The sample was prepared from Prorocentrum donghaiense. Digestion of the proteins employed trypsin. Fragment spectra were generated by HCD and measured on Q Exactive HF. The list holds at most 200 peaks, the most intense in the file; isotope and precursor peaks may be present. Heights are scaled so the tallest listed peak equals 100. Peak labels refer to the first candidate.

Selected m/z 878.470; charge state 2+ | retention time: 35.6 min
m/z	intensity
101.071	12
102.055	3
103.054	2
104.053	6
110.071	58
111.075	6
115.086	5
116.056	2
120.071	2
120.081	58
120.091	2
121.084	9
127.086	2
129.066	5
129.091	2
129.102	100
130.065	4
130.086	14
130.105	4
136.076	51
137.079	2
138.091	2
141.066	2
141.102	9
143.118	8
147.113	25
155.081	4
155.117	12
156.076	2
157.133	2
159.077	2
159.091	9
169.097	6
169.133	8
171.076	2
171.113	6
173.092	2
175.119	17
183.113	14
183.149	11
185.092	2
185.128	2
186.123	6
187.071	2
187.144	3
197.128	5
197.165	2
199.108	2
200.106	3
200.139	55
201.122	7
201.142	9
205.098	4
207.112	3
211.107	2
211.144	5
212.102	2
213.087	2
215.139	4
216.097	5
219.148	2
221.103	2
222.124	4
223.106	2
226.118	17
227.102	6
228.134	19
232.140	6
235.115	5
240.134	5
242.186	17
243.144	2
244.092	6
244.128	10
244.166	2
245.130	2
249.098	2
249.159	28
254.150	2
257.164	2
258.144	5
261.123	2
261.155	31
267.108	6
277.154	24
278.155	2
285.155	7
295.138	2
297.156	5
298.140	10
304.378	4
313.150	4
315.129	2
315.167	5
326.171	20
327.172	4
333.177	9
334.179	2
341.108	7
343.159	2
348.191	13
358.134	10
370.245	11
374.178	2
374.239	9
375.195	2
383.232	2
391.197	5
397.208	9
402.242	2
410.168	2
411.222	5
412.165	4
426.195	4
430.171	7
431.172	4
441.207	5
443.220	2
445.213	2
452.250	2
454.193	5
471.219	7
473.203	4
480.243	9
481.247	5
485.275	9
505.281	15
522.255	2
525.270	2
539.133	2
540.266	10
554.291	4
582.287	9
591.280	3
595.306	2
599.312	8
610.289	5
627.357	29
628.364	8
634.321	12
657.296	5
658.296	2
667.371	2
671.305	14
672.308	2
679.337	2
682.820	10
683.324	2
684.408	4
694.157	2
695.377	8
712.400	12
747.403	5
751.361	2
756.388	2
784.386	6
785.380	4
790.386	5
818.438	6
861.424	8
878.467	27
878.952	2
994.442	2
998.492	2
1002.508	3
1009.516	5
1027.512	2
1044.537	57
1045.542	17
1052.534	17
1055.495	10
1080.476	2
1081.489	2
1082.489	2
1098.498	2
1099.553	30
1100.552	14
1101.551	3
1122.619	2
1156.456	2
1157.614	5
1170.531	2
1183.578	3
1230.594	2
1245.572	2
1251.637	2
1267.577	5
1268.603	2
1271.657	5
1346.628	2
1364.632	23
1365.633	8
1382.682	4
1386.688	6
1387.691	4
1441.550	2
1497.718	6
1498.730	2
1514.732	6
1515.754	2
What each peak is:
- imm Q, 101.07
- imm E, 102.06
- imm M, 104.05
- y1-H2O, 129.10
- y1-NH3, 130.09
- y1-H2O M+1, 130.11
- y1, 147.11
- b2, 242.19
- y2-H2O, 243.14
- y2-NH3, 244.13
- y2-NH3 M+1, 245.13
- y2, 261.16
- PEA internal, 298.14
- DNL internal, 343.16
- QDN internal, 358.13
- b3, 370.25
- y3, 374.24
- LPEA internal, 411.22
- AIEM internal, 445.21
- QDNL internal, 471.22
- b4, 485.28
- y4, 505.28
- PEAIE internal, 540.27
- b5-NH3, 582.29
- b5, 599.31
- y5, 634.32
- PEAIEM internal, 671.31
- PEAIEM internal M+1, 672.31
- b6-NH3, 695.38
- b6, 712.40
- y6, 747.40
- y7, 818.44
- precursor++, 878.47
- b9, 1009.52
- y9-NH3, 1027.51
- y9, 1044.54
- y9 M+1, 1045.54
- b10, 1122.62
- y10, 1157.61
- b11, 1251.64
- y11, 1271.66
- b12, 1382.68
- y12, 1386.69
- y12 M+1, 1387.69
- y13-NH3, 1497.72
- y13-NH3 M+1, 1498.73
- y13, 1514.73
Ranking:
1) LKQDNLPEAIEMINK - 0.99
Modified residues: none
Formula: C76H130N20O25S
Explained intensity: 35%
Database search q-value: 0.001
Source protein: Cell division cycle 5-like protein (PCOR1329_LOCUS43277, A0ABN9TXH6)
Observed mass: 1754.925 Da
Stretches of unproven order: L1-K2, P7-E8